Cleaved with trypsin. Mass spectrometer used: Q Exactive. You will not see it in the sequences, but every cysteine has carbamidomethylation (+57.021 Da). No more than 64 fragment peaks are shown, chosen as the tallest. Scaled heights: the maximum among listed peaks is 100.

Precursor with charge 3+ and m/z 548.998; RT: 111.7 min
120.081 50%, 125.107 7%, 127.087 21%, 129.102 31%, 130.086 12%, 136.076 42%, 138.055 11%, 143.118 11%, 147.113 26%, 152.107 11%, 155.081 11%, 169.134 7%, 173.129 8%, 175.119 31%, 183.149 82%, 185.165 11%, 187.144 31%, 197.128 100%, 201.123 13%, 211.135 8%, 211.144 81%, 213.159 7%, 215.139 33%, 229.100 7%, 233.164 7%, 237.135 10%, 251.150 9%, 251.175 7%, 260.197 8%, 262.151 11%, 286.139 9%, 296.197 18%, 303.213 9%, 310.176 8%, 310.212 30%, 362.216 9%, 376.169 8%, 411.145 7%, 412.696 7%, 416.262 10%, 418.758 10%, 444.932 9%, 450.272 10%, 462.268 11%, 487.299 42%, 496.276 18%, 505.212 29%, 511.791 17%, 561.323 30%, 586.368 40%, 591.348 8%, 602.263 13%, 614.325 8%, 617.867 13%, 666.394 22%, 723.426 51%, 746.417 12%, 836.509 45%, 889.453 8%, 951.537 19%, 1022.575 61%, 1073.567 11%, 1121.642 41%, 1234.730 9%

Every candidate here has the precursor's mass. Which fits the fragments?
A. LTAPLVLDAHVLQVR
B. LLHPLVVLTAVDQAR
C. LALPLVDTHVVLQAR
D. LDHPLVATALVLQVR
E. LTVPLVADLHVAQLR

Select E (LTVPLVADLHVAQLR).

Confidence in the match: confident, 99%
Fragment annotation: 173.129 [int. TV-CO]; 175.119 [y1]; 183.149 [int. PL-CO]; 185.165 [int. LV-CO]; 187.144 [a2]; 197.128 [b2-H2O]; 201.123 [int. TV]; 211.144 [int. PL]; 213.159 [int. LV]; 215.139 [b2]; 237.135 [int. HV]; 251.150 [int. LH]; 286.139 [int. VAD]; 296.197 [b3-H2O]; 310.212 [int. VPL]; 362.216 [y6 2+]; 416.262 [y3]; 418.758 [y7 2+]; 487.299 [y4]; 496.276 [int. PLVAD]; 511.791 [y9 2+]; 561.323 [y10 2+]; 586.368 [y5]; 617.867 [y11 2+]; 666.394 [y12 2+]; 723.426 [y6]; 836.509 [y7]; 951.537 [y8]; 1022.575 [y9]; 1121.642 [y10]; 1234.730 [y11]